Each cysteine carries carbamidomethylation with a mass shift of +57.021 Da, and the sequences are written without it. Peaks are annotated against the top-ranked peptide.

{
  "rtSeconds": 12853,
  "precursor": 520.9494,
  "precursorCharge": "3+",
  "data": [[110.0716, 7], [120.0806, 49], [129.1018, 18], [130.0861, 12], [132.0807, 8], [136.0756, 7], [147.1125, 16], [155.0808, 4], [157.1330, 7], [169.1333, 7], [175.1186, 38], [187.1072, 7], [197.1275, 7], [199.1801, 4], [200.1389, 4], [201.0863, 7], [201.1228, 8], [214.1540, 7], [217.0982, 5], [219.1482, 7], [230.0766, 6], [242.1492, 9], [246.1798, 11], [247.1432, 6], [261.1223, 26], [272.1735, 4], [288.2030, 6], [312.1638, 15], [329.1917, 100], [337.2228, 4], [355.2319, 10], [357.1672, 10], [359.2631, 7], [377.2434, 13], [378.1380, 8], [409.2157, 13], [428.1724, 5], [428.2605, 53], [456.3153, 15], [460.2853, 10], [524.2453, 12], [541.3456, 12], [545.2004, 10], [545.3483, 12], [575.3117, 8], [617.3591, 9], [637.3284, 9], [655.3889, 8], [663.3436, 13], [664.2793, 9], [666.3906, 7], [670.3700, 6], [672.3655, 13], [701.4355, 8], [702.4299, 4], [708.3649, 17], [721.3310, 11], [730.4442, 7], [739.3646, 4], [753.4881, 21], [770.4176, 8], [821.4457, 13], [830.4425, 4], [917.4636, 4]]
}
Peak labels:
175.1186 → y1
329.1917 → y3
428.2605 → y4
541.3456 → y5
655.3889 → y6
770.4176 → y7
242.1492 → b2
355.2319 → b3
312.1638 → y3-NH3
337.2228 → b3-H2O
214.1540 → a2
120.0806 → immonium F
Proposed peptide: QLIFTTSDNLVPGR (confidence 0.99)
Chemical formula: C69H113N19O22 | Mass error: -2.8 ppm | Intensity explained: 40% | Backbone bonds with an ion: 8 of 13

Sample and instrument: The biological material was derived from Homo sapiens. The sample: strain: K562; treatment: none (nuclear proteome); extract: nuclear extract, FASP digest; method: label-free, SAX fractionation; fraction: SAX pH 11. Peptides were produced with trypsin as the protease. Tandem mass spectra were obtained by HCD.